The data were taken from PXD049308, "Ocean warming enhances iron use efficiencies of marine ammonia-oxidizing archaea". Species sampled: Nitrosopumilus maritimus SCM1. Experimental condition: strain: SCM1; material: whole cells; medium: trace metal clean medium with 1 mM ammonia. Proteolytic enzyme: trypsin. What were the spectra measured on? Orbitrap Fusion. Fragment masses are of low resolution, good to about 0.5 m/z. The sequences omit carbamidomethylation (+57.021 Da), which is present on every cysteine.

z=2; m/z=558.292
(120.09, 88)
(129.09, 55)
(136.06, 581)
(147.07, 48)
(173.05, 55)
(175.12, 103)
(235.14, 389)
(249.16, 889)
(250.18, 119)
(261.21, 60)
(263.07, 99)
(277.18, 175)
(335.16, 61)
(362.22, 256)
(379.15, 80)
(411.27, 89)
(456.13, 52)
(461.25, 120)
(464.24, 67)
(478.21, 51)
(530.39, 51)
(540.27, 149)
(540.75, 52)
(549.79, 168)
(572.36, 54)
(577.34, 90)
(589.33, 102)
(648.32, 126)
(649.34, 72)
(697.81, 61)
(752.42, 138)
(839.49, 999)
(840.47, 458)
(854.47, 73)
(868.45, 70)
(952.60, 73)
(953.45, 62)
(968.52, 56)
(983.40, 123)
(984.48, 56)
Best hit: YISYQVTGGK (secure, 99%)
Formula: C51H78N12O16; Theoretical neutral mass: 1114.5659 Da; Bond coverage: 7 of 9; Observed mass: 1114.569 Da; Stretches of unproven order: Y1-I2
What each peak is: y1-H2O (129.09); y1 (147.07); a2 (249.16); y3 (261.21); b2 (277.18); y4 (362.22); y8-H2O^2 (411.27); y5 (461.25); y6-NH3 (572.36); y6 (589.33); y7 (752.42); y8 (839.49); y8 isotope (840.47)